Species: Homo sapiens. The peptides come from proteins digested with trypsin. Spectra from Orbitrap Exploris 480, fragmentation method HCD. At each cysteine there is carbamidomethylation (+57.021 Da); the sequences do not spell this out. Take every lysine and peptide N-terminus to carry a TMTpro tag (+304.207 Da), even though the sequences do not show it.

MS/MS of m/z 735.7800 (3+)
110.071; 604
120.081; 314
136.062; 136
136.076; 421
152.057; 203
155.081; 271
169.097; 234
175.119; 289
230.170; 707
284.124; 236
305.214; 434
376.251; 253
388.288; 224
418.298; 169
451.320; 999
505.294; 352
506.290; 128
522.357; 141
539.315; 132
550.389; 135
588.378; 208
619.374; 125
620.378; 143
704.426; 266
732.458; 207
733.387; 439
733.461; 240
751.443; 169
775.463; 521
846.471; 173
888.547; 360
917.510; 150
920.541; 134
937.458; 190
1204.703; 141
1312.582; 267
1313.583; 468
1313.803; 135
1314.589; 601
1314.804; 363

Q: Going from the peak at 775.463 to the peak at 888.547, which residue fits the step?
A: The residue mass of leucine or isoleucine (L/I) is 113.084, which matches the gap of 113.084.

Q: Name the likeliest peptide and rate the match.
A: LTGQALIPGSVIYHK (confidence 0.99)

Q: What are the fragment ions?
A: 110.071 (imm H), 136.076 (imm Y), 305.214 (intact tag), 418.298 (b1+), 451.320 (y1+), 588.378 (y2+), 704.426 (b4+), 751.443 (y3+), 775.463 (b5+), 888.547 (b6+), 1204.703 (y8+)

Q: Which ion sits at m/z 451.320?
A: At m/z 451.320: y1+, corresponding to the last residue (K), charge 1+.